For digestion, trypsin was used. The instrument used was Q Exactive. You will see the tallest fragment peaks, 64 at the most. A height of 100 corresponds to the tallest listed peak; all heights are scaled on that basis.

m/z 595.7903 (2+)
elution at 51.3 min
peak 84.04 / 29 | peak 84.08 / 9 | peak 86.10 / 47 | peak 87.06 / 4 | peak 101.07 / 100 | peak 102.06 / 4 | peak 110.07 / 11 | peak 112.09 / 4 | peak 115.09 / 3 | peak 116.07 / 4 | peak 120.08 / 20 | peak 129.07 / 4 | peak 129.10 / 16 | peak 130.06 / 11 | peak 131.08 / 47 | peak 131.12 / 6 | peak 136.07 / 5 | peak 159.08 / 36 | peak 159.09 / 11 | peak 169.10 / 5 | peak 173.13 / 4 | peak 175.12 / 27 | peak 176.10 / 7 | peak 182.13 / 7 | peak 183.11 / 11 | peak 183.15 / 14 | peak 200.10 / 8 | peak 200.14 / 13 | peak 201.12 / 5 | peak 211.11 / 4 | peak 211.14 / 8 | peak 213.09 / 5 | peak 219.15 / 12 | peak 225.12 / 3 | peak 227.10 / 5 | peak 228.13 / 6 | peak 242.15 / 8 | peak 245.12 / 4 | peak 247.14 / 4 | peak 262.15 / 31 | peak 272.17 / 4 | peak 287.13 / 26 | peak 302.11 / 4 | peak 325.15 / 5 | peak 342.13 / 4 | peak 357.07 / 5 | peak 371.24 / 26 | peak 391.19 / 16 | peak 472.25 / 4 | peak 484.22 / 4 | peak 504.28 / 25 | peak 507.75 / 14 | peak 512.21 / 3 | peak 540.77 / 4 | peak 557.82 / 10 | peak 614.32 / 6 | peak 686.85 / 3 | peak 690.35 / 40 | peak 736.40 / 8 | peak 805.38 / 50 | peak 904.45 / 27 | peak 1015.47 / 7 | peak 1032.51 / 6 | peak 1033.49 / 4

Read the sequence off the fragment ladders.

At charge 2+, a precursor m/z of 595.7903 gives a neutral mass of 1189.566 Da.

y ions: C-terminus first, starting mass water plus a proton (19.018):
y1 175.12: +156.10 = R
y2 262.15: +87.03 = S
y3 391.19: +129.04 = E
y4 504.28: +113.09 = L/I
y5 690.35: +186.07 = W
y6 805.38: +115.03 = D
y7 904.45: +99.07 = V
y8 1032.51: +128.06 = Q
Subtract the last y ion from the whole peptide (MH+): 158.06 = a gap, perhaps A + S, or G + T

b ladder, starting at 1.007 for a proton, read from the N-terminus:
b2 159.08: +158.07 = a gap, perhaps A + S, or G + T
b3 287.13: +128.05 = Q

That gives (158.07 Da)QVDWLESR; these steps do not settle the rest. L is written for L/I.

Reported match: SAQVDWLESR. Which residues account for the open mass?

158.07 Da is SA, whose residues add up to 158.069.
The whole peptide comes to 1189.573 Da, against 1189.566 measured.

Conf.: almost certain, 99%
Peak annotations: [(84.04, "immonium E-18"), (86.10, "immonium L/I"), (101.07, "immonium Q"), (102.06, "immonium E"), (112.09, "immonium R-17"), (131.08, "a2"), (159.08, "b2"), (159.09, "immonium W"), (175.12, "y1"), (200.10, "internal AQ"), (200.14, "internal QV-28"), (228.13, "internal QV"), (245.12, "y2-17"), (262.15, "y2"), (287.13, "b3"), (302.11, "internal DW"), (391.19, "y3"), (504.28, "y4"), (507.75, "y8-18^2"), (690.35, "y5"), (805.38, "y6"), (904.45, "y7"), (1015.47, "y8-17"), (1032.51, "y8")]